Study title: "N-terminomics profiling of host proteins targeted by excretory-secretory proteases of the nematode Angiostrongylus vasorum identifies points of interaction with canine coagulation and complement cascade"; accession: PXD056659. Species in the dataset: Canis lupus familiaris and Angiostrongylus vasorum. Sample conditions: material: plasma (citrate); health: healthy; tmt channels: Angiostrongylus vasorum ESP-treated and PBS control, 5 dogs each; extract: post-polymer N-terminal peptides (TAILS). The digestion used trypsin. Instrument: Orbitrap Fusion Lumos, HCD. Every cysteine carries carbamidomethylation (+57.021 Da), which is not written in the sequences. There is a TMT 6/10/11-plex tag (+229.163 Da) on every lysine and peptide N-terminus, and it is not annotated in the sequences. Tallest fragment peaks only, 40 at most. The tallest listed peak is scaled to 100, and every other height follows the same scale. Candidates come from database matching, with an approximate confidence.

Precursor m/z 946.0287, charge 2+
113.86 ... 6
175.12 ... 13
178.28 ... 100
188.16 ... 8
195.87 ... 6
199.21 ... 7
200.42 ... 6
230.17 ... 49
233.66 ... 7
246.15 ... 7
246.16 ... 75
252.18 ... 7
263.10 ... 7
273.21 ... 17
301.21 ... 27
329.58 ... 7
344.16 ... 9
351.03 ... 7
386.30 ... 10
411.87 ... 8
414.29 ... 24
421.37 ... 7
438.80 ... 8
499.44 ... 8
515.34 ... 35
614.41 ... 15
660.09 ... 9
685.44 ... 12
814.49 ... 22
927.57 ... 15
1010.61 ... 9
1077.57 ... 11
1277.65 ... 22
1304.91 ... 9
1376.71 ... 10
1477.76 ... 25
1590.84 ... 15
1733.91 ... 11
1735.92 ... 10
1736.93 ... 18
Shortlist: {"ALTVAELTQQVFDAR": "99%"}
Modifications: only the fixed ones; Molecular formula: C81[13C]4H140N21[15N]O26; Calculated mass: 1890.0414 Da; Error: +0.8 ppm; Explained intensity: 62%; From protein: Tubulin beta chain (TUBB1, A0A8C0T7N2); Protein positions: 283-297; Precursor neutral mass: 1890.043 Da; Order taken from the database: T8-D13
Fragment annotation:
| m/z | ion |
|---|---|
| 175.12 | y1 |
| 230.17 | tag ion |
| 246.16 | y2 |
| 263.10 | FD internal |
| 273.21 | a1 |
| 301.21 | b1 |
| 344.16 | y3-NH3 |
| 386.30 | a2 |
| 414.29 | b2 |
| 515.34 | b3 |
| 614.41 | b4 |
| 685.44 | b5 |
| 814.49 | b6 |
| 927.57 | b7 |
| 1010.61 | b8-H2O |
| 1077.57 | y9 |
| 1277.65 | y11 |
| 1376.71 | y12 |
| 1477.76 | y13 |
| 1590.84 | y14 |